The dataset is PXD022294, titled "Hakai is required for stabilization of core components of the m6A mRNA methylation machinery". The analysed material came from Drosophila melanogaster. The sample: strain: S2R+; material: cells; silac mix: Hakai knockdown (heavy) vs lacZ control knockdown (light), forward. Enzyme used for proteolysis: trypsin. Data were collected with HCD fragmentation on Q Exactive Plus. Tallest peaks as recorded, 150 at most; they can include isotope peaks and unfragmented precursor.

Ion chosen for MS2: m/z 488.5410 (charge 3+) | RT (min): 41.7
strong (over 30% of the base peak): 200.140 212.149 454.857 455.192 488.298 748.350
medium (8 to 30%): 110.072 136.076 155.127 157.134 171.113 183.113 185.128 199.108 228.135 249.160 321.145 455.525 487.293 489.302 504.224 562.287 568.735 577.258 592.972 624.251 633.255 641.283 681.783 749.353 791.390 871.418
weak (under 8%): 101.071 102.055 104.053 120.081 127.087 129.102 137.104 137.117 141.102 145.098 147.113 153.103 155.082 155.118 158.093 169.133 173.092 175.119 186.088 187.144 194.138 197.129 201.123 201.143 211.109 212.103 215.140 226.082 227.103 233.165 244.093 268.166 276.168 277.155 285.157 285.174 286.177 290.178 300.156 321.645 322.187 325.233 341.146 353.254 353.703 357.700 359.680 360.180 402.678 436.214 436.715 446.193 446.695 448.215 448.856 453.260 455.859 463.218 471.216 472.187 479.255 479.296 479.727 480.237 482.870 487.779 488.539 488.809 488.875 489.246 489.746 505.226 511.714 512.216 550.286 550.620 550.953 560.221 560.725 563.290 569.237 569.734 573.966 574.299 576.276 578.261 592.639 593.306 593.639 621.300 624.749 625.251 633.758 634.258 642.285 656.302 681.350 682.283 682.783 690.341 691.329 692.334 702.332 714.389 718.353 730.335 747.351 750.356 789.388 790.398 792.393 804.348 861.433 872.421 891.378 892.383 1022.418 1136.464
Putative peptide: TPENMSYHC[Nethylmaleimide]TR - firm
Monoisotopic mass: 1462.5969 Da | Backbone bonds with an ion: 10 of 10 | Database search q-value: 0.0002 | Order taken from the database: none
Fragment annotation: y10 3+ = 454.857, y10 3+ M+1 = 455.192, y10 3+ M+2 = 455.525, y9 2+ = 633.255, y8 2+ = 568.735, y10 2+ = 681.783, b2 = 199.108, a2 = 171.113, y4-NH3 = 624.251, y3 = 504.224, immonium Y = 136.076, immonium H = 110.072, y4 2+ = 321.145, y4 = 641.283, y6 = 891.378, y8 2+ M+1 = 569.237, y10 2+ M+1 = 682.283, y9 2+ M+1 = 633.758, y1 = 175.119, y10 3+ M+3 = 455.859, precursor 3+ = 488.539, y5 = 804.348, y6 2+ = 446.193, precursor 3+ M+1 = 488.875, y9 2+ M+2 = 634.258, y4-NH3 M+1 = 625.251, y7 2+ = 511.714, y1-NH3 = 158.093, y10 2+ M+2 = 682.783, internal PEN = 341.146, y3 M+1 = 505.226, immonium M = 104.053, immonium E = 102.055, y6 M+1 = 892.383, y4 2+ M+1 = 321.645, y8 = 1136.464, y5 2+ = 402.678, y8 2+ M+2 = 569.734, y7 = 1022.418, y7 2+ M+1 = 512.216, y8-NH3 2+ = 560.221, a3 = 300.156, y2 = 276.168, y4 M+1 = 642.285, y6 2+ M+1 = 446.695, b8-NH3 2+ = 472.187, y8-NH3 2+ M+1 = 560.725